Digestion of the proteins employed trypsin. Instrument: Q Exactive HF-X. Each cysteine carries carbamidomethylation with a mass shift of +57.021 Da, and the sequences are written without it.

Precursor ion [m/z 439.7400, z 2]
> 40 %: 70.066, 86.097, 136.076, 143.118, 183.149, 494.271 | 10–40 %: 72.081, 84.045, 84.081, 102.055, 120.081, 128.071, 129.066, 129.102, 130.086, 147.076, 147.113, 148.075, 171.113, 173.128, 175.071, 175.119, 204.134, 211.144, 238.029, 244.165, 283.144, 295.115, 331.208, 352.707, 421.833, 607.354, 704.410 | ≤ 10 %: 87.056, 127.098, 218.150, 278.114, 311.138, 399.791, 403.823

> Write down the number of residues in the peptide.
8 amino acid residues.

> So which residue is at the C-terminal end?
R, that is, arginine.

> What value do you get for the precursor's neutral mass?
The value is 877.465 Da, the product of (m/z − 1.00728) and 2.

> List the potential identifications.
SSPIYVGR
Assignment confidence: 99%

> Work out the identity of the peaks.
- imm(P), 70.066
- imm(V), 72.081
- imm(L/I), 86.097
- imm(Y), 136.076
- a(2), 147.076
- b(2), 175.071
- y(1), 175.119
- PI-CO internal, 183.149
- PI internal, 211.144
- y(3), 331.208
- y(6)++, 352.707
- y(4), 494.271
- y(5), 607.354
- y(6), 704.410